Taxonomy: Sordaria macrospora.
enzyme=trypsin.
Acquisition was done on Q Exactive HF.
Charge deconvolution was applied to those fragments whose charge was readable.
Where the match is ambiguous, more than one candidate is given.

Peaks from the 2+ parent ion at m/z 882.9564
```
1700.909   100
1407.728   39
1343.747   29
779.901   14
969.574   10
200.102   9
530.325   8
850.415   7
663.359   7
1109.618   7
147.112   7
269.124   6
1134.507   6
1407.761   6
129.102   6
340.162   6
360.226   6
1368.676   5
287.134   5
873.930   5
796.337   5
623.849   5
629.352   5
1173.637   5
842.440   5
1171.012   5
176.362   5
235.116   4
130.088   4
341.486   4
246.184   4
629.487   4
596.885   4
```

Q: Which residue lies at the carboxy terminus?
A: Lysine, symbol K.

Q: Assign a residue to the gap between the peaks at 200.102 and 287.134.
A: A residue mass of 87.032, that of serine (S), matches the observed gap of 87.032.

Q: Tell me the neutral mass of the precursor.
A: (m/z − 1.00728) × 2 = 1763.898 Da.

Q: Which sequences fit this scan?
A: AQSAPHGM(ox)PLQTGLNVK
Confidence in the match: confident

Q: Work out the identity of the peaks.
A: {"1407.73": "y13", "1343.75": "y13-CH4SO", "969.57": "y9", "200.10": "b2", "530.33": "y5", "147.11": "y1", "269.12": "b3-H2O", "129.10": "y1-H2O", "340.16": "b4-H2O", "360.23": "y3", "287.13": "b3", "796.34": "b8", "1173.64": "y11", "130.09": "y1-NH3", "246.18": "y2"}

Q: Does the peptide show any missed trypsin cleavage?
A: No missed cleavages.

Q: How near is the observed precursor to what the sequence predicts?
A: Since the calculated m/z is 882.9567, the error works out to -0.3 ppm.